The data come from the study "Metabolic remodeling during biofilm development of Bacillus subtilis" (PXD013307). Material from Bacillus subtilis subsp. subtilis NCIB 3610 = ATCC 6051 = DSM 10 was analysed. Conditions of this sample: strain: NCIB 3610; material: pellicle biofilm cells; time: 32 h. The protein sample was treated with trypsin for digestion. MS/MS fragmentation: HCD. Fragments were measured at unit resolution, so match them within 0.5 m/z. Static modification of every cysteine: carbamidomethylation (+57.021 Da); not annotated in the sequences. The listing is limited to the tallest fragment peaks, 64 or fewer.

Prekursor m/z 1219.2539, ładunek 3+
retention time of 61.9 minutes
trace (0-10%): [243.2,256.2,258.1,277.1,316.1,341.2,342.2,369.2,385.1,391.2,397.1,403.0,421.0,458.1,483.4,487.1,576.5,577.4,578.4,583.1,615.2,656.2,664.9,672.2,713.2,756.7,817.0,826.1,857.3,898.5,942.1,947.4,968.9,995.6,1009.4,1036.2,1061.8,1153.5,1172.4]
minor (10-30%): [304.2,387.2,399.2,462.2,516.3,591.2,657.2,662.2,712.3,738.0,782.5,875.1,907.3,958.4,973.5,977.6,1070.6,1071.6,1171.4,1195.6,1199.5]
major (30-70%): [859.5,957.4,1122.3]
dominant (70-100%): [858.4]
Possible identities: {"LGFEQNSMTYGTYASYSAVISDAELVPVAESVEK": "probable"}
PTMs: none | Molecular formula: C162H247N37O57S | Mass error: +3.0 ppm | Bonds covered: 10 of 33 | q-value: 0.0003 | Protein's organism: Bacillus subtilis | Stretches of unproven order: L1-M8, T9-Y10, G11-V19, I20-A23, P27-V28, S31-K34
Marked peaks:
m/z 258.1: y2-H2O
m/z 462.2: y4
m/z 591.2: y5
m/z 662.2: y6
m/z 672.2: b6-NH3
m/z 858.4: y8
m/z 859.5: y8 M+1
m/z 907.3: b8
m/z 942.1: b17-H2O²⁺
m/z 957.4: y9
m/z 1036.2: b19²⁺
m/z 1070.6: y10
m/z 1071.6: y10 M+1
m/z 1153.5: b10-H2O
m/z 1171.4: b10
m/z 1172.4: b10 M+1
m/z 1199.5: y11